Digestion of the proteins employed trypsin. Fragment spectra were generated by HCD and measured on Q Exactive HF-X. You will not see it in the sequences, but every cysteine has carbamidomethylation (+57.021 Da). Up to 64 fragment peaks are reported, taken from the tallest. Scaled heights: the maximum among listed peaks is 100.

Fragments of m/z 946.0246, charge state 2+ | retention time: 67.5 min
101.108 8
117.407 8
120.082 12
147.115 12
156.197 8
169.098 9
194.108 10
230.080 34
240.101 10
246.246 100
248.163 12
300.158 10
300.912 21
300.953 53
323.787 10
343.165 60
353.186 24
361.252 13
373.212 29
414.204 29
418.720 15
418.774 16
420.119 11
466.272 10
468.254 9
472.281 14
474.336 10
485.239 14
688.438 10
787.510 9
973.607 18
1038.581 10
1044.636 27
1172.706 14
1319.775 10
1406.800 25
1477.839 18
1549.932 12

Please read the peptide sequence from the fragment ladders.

The uncharged mass of the precursor at m/z 946.0246 (2+) is 1890.035 Da.

y series, reading in from the C-terminus, initial value water plus a proton (19.018):
y1 147.115: +128.097 = K
y2 248.163: +101.048 = T
y3 361.252: +113.089 = L/I
y4 474.336: +113.084 = L/I
y6 688.438: +214.102 = a gap that may be D + V (this step gives no order)
y7 787.510: +99.072 = V
y(n) 973.607: +186.097 = a gap that may be W, or S + V (this step gives no order)
y(n) 1044.636: +71.029 = A
y(n) 1172.706: +128.070 = Q
y(n) 1319.775: +147.069 = F
y(n) 1406.800: +87.025 = S
y(n) 1477.839: +71.039 = A
Last y -> MH+ (whole peptide): 413.20 = a gap of unknown composition

With a proton (1.007) as the starting point, the b ladder from the N-terminus reads:
b2 230.080: +229.073 = a gap that may be D + N (this step gives no order)
b3 343.165: +113.085 = L/I
b4 414.204: +71.039 = A
b5 485.239: +71.035 = A

That gives (229.073 Da)LAASFQA(186.097 Da)V(214.102 Da)LLTK; these steps do not settle the rest. Leu and Ile weigh the same, so both are written L.

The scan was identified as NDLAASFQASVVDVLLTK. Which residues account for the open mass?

The gap of 229.073 is ND, calculated 229.070.
The gap of 186.097 is SV, calculated 186.100.
The gap of 214.102 is DV, calculated 214.095.
Whole peptide: calculated 1890.010 Da, measured 1890.035.

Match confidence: confident
Assigned peaks: b3+ at 343.17, b2+ at 230.08, b4+ at 414.20, y10+ at 1044.64, y13+ at 1406.80, y14+ at 1477.84, y9+ at 973.61, y11+ at 1172.71, b5+ at 485.24, y3+ at 361.25, y2+ at 248.16, y1+ at 147.12, imm. F at 120.08, y6+ at 688.44, internal DLA at 300.16, y4+ at 474.34, y12+ at 1319.78, y7+ at 787.51, imm. K at 101.11